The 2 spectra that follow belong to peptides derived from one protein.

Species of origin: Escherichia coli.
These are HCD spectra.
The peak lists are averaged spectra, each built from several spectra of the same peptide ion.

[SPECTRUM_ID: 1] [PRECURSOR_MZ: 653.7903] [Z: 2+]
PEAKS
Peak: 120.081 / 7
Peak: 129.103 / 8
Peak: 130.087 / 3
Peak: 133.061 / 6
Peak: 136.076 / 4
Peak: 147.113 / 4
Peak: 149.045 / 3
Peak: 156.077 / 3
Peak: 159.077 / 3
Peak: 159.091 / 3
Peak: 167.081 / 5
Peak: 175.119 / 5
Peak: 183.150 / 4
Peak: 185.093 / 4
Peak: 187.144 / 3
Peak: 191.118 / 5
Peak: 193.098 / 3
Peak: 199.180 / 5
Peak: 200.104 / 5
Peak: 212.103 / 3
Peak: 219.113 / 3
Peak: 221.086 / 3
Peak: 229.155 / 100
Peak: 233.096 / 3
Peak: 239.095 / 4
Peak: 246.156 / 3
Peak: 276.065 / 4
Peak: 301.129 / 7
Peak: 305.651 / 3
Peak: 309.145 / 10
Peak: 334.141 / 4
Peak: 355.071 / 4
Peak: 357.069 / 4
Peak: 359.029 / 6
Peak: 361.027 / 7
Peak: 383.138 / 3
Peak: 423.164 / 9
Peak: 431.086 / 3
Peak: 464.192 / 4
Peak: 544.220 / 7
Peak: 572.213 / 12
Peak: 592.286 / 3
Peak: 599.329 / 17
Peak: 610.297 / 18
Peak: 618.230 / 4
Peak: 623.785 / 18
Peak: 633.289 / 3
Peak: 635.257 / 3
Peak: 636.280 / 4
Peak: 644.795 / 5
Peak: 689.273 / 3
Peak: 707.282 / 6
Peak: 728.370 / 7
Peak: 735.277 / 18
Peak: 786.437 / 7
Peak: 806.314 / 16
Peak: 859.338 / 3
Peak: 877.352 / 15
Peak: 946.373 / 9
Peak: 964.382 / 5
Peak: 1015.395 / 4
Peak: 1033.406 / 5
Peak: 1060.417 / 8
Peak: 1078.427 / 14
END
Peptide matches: {"STMDHYAASNPL": "confident, 99%"}
Peaks accounted for: 229.155 y(2), 735.277 b(6), 806.314 b(7), 877.352 b(8), 1078.427 b(10), 572.213 b(5), 946.373 b(9)-H2O, 1060.417 b(10)-H2O, 301.129 int HY, 544.220 a(5), 707.282 a(6), 964.382 b(9), 136.076 imm. Y, 233.096 int TM, 859.338 b(8)-H2O, 159.077 int AS, 212.103 int NP

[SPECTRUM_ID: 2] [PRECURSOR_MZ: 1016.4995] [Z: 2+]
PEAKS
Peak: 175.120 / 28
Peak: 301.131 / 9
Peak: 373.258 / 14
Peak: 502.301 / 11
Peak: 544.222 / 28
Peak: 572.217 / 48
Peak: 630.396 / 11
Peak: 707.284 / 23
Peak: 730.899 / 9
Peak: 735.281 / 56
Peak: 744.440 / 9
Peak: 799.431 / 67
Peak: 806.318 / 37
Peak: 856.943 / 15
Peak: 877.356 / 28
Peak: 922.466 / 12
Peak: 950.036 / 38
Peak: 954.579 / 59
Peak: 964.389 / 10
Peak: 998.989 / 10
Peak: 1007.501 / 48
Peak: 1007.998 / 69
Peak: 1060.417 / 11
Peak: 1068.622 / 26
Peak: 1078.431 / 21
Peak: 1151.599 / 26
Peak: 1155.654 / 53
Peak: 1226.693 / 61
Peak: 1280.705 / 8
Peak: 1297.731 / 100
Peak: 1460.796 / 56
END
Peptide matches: {"STMDHYAASNPLNKEVVR": "confident, 99%"}
Peaks accounted for: 1297.731 y(12), 1007.998 prec-NH3^2, 799.431 y(14)^2, 1226.693 y(11), 954.579 y(8), 735.281 b(6), 1460.796 y(13), 1155.654 y(10), 572.217 b(5), 1007.501 prec-H2O^2, 806.318 b(7), 544.222 a(5), 877.356 b(8), 175.120 y(1), 1068.622 y(9), 707.284 a(6), 1078.431 b(10), 856.943 y(15)^2, 373.258 y(3), 922.466 y(16)^2, 502.301 y(4), 630.396 y(5), 1060.417 b(10)-H2O, 964.389 b(9), 744.440 y(6), 730.899 y(13)^2, 301.131 int HY, 1280.705 y(12)-NH3

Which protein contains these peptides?
Cytochrome bd-I ubiquinol oxidase subunit 2 (cydB, P0ABK2).

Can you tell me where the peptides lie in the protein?
STMDHYAASNPL (233-244), STMDHYAASNPLNKEVVR (233-250).

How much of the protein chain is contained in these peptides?
18 out of 379 residues (5%).